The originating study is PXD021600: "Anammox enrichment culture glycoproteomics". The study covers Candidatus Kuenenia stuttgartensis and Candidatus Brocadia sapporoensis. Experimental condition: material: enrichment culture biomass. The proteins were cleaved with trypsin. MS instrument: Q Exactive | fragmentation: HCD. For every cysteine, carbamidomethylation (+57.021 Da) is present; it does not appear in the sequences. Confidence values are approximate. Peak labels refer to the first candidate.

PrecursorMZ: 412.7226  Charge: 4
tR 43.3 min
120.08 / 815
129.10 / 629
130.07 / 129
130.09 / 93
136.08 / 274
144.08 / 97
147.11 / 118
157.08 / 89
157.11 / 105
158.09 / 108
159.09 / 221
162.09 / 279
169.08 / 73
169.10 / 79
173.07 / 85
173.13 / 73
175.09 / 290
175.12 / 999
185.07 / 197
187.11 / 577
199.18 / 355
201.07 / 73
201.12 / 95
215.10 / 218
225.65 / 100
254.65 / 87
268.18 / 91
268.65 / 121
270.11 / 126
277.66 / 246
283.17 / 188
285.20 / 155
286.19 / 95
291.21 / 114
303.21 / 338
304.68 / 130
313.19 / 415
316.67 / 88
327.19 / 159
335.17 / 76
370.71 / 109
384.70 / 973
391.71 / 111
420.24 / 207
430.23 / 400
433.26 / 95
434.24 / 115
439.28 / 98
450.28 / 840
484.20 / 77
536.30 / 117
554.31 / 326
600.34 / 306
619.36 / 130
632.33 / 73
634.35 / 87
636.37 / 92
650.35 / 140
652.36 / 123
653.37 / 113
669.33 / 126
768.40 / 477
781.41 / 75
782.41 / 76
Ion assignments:
- imm F, 120.08
- y1-H2O, 157.11
- y1-NH3, 158.09
- imm W, 159.09
- y1, 175.12
- int. DV-CO, 187.11
- int. DV, 215.10
- y3++, 225.65
- b2-NH3, 268.18
- b5-H2O++, 268.65
- int. PGD, 270.11
- b5++, 277.66
- b2, 285.20
- y2-NH3, 286.19
- y2, 303.21
- b6++, 327.19
- b7++, 384.70
- y3-NH3, 433.26
- b8++, 434.24
- y3, 450.28
- int. PGDVD, 484.20
- b5-H2O, 536.30
- b5, 554.31
- y4-H2O, 634.35
- y4, 652.36
- b6, 653.37
- b7, 768.40
- y5, 781.41
- y5 M+1, 782.41
Ranking: {"RKPGDVDVEW[Oxidation]FKR": "75%"}
Measured neutral mass: 1646.861 Da